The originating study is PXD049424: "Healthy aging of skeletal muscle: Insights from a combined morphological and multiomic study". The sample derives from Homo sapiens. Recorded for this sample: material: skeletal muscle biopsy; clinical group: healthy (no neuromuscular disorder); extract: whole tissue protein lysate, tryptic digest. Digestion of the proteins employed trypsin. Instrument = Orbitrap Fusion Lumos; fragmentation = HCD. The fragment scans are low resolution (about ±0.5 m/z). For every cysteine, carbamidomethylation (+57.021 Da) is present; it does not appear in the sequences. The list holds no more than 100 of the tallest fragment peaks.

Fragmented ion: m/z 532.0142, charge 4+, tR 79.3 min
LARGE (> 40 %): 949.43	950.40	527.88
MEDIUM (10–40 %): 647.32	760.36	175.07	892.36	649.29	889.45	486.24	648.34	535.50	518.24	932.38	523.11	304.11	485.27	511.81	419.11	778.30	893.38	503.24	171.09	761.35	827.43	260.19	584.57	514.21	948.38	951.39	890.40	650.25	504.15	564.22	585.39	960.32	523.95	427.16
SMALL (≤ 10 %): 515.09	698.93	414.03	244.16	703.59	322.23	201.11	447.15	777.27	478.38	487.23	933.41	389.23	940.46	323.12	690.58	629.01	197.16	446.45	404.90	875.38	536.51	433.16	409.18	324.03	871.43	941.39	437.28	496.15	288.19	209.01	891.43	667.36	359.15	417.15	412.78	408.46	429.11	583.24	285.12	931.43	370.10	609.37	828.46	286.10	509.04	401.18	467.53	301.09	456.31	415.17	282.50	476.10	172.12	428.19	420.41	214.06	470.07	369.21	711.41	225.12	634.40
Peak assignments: 175.07: y1; 427.16: y3; 564.22: y4; 478.38: y7++; 535.50: y8++; 409.18: y3-H2O; 698.93: y11++ or b12-H2O++; 827.43: b7-NH3 or y13-H2O++; 527.88: precursor-H2O++++
Ranking:
1. QPDLFKDIVNMLM(ox)HHDR 0.70
2. QPDLFKDIVNM(ox)LMHHDR 0.25
The site of the modification is ambiguous.